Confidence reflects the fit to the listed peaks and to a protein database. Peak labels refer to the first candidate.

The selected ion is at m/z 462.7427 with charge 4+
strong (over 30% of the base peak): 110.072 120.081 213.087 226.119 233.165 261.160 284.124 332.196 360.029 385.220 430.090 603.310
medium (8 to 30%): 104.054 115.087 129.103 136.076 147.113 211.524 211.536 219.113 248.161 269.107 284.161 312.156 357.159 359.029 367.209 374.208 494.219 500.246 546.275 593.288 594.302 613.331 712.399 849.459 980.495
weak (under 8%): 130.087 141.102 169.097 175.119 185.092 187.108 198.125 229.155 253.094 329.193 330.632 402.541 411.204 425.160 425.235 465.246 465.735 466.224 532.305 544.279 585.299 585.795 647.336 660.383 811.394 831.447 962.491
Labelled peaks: 147.113 (y1); 248.161 (y2); 385.220 (y3); 500.246 (y4); 613.331 (y5); 712.399 (y6); 849.459 (y7); 425.235 (y7++); 980.495 (y8); 603.310 (y10++); 402.541 (y10+++); 261.160 (b2); 332.196 (b3); 544.279 (b5); 129.103 (y1-H2O); 130.087 (y1-NH3); 367.209 (y3-H2O); 831.447 (y7-H2O); 962.491 (y8-H2O); 594.302 (y10-H2O++); 233.165 (a2); 141.102 (int. AP-CO); 169.097 (int. AP); 185.092 (int. PD-CO); 198.125 (int. PQ-CO); 213.087 (int. PD); 219.113 (int. FA); 226.119 (int. PQ); 253.094 (int. DH); 269.107 (int. MH); 284.124 (int. APD); 312.156 (int. PDV); 357.159 (int. PQM); 465.246 (int. HVID); 494.219 (int. PQMH); 593.288 (int. PQMHV); 104.054 (imm(M)); 110.072 (imm(H)); 120.081 (imm(F))
Candidate sequences:
* IFAPDVPQMHVIDHTK, 0.99
Precursor error: +0.9 ppm; Matched intensity: 77%; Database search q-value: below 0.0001; Source protein: Glutamine amidotransferase-like class 1 domain-containing protein 3, mitochondrial (GATD3, P0DPI2); Location: 79-94; Order taken from the database: I1-F2, P4-D5, P7-Q8

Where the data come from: In terms of species, the sample is from Homo sapiens. Recorded for this sample: material: brain microvessels; extract: tryptic peptides (FASP). The proteins had been digested by trypsin. Setup: Q Exactive HF, HCD.